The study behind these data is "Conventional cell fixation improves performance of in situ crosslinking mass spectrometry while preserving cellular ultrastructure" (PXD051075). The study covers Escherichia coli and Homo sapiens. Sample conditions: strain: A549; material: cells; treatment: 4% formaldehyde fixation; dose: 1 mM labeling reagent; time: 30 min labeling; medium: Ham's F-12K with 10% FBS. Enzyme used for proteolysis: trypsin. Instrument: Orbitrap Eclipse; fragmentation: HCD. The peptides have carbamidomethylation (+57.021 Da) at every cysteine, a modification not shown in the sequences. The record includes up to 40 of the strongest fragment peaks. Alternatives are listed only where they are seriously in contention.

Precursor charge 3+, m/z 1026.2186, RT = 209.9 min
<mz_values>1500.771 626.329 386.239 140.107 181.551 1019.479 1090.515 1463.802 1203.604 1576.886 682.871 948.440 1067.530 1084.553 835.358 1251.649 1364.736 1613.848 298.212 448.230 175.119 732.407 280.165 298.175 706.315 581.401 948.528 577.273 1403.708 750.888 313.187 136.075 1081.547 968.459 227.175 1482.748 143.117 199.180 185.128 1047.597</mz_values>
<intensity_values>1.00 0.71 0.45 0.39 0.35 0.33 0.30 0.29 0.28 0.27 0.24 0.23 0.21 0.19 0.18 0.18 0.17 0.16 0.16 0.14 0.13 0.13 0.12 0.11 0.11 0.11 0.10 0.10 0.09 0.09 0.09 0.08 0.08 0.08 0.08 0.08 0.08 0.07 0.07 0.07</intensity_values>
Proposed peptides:
#1 AVMSNLSAHGVK[Propionyl]LVLPSLLAALEEESWR (confidence 90%)
PTMs: propionylation on K12
Chemical formula: C138H226N36O41S
Precursor mass error: -2.8 ppm
Matched intensity: 76%
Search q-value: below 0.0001
Organism: Homo sapiens
Order not shown by the fragments: A1-G10, S17-L18, S26-W27
Peak assignments: 1500.771 -> y13; 626.329 -> b12++; 1019.479 -> y8; 1090.515 -> y9; 1463.802 -> b14; 1203.604 -> y10; 1576.886 -> b15; 682.871 -> b13++; 948.440 -> y7; 1067.530 -> b11; 835.358 -> y6; 1251.649 -> b12; 1364.736 -> b13; 1613.848 -> y14; 298.212 -> int K[Propionyl]L; 448.230 -> y3; 175.119 -> y1; 732.407 -> b14++; 280.165 -> int LPS-H2O; 298.175 -> int LPS; 706.315 -> y5; 577.273 -> y4; 1403.708 -> y12; 750.888 -> y13++; 968.459 -> b10; 227.175 -> int LL; 1482.748 -> y13-H2O; 143.117 -> a2; 199.180 -> int LL-CO; 185.128 -> int LA